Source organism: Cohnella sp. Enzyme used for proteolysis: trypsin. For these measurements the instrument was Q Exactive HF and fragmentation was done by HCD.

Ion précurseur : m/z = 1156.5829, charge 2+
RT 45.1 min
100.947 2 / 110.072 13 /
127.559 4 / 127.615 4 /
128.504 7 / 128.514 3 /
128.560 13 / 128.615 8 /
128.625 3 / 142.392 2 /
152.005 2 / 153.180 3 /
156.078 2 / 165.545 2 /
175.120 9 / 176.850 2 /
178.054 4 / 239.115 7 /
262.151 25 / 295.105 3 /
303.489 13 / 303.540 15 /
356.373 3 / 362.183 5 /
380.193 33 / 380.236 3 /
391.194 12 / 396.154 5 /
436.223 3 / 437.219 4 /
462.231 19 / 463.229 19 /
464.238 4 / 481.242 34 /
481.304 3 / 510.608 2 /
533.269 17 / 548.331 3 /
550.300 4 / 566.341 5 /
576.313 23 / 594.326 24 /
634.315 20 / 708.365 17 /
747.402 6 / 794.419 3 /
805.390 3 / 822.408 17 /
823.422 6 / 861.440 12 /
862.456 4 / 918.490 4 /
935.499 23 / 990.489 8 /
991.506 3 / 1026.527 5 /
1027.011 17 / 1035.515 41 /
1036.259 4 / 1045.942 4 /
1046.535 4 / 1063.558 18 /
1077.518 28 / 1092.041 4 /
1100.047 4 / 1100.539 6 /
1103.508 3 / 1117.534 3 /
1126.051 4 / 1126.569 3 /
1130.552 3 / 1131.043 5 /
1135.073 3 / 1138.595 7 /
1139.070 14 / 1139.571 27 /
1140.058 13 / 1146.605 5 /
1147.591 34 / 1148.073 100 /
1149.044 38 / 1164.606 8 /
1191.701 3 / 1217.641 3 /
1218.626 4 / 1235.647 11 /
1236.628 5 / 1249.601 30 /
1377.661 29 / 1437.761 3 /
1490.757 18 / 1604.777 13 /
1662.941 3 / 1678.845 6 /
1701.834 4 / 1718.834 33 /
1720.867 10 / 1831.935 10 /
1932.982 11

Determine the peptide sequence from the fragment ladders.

The precursor, m/z 1156.5829 with charge state 2+, has neutral mass 2311.151 Da.

y ions in order from the C-terminus, measured from water plus a proton (19.018):
y1 175.120: +156.102 = R
y2 262.151: +87.031 = S
y3 391.194: +129.043 = E
y4 462.231: +71.037 = A
y5 533.269: +71.038 = A
y6 634.315: +101.046 = T
y7 747.402: +113.087 = L/I
y8 861.440: +114.038 = N
y9 990.489: +129.049 = E
y10 1077.518: +87.029 = S
y12 1249.601: +172.083 = a gap consistent with A + T
y13 1377.661: +128.060 = Q
y14 1490.757: +113.096 = L/I
y16 1718.834: +228.077 = a gap consistent with M + P, or N + N
y17 1831.935: +113.101 = L/I
y18 1932.982: +101.047 = T
Difference between MH+ and the last y ion: 379.18 = an unresolved gap

b series | from N-terminus | start H+ (1.007):
b 380.193: +379.186 = an unresolved gap
b 481.242: +101.049 = T
b 594.326: +113.084 = L/I
b 708.365: +114.039 = N
b 822.408: +114.043 = N
b 935.499: +113.091 = L/I
b 1063.558: +128.059 = Q
b 1164.606: +101.048 = T
b 1235.647: +71.041 = A
b 1678.845: +443.198 = an unresolved gap

From these steps alone: [379.186 Da]TLNNLQTASENLTAAESR. I and L are not distinguished.

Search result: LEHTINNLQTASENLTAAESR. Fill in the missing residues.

- LEH: calculated 379.186, observed 379.186
The whole peptide comes to 2311.140 Da, against 2311.151 measured.

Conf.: almost certain, 99%
What each peak is: precursor-NH3++ (1148.073) | y19++ (1035.515) | precursor-H2O++ (1147.591) | b4 (481.242) | b3 (380.193) | y16 (1718.834) | y12 (1249.601) | y13 (1377.661) | y10 (1077.518) | y2 (262.151) | b5 (594.326) | b5-H2O (576.313) | b8 (935.499) | y6 (634.315) | b4-H2O (463.229) | y4 (462.231) | y14 (1490.757) | b9 (1063.558) | y19-NH3++ (1027.011) | b6 (708.365) | y5 (533.269) | b7 (822.408) | y15 (1604.777) | H immonium (110.072) | y3 (391.194) | y8 (861.440) | b11 (1235.647) | y18 (1932.982) | y17 (1831.935) | y1 (175.120) | b10 (1164.606) | y9 (990.489) | int HT (239.115) | b15 (1678.845) | y20++ M+1 (1100.539) | y7 (747.402) | b10-H2O (1146.605) | b3-H2O (362.183) | y19-H2O++ (1026.527) | b9-NH3 (1046.535) | b11-NH3 (1218.626) | y20++ (1100.047) | a7 (794.419) | b11-H2O (1217.641) | y11-H2O (1130.552) | b7-NH3 (805.390)